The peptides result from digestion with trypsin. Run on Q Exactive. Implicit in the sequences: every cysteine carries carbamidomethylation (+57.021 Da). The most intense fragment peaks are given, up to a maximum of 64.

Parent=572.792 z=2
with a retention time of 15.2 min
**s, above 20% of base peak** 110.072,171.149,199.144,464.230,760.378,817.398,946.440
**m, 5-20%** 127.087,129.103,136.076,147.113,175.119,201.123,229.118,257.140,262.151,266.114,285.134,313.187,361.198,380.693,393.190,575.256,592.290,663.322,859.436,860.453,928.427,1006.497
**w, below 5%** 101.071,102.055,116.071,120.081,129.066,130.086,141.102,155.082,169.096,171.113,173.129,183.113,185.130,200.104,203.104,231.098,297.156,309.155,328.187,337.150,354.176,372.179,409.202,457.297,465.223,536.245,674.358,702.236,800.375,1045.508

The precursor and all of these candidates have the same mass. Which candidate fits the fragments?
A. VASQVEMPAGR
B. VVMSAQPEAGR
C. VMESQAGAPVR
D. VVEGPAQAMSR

It's D: VVEGPAQAMSR.

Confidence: 0.99
Peak identities: 946.44 y9; 171.15 a2; 817.40 y8; 199.14 b2; 760.38 y7; 464.23 y4; 175.12 y1; 380.69 y7^2; 592.29 y5; 201.12 internal-VE-CO; 928.43 y9-H2O; 663.32 y6; 393.19 y3; 229.12 internal-VE; 127.09 internal-GP-CO; 262.15 y2; 575.26 y5-NH3; 409.20 y8^2; 102.06 immonium E; 328.19 b3; 297.16 internal-PAQ; 101.07 immonium Q; 354.18 internal-GPAQ; 1045.51 y10; 200.10 internal-AQ; 800.38 y8-NH3; 155.08 internal-GP; 169.10 internal-PA; 372.18 y7-NH3^2; 141.10 internal-PA-CO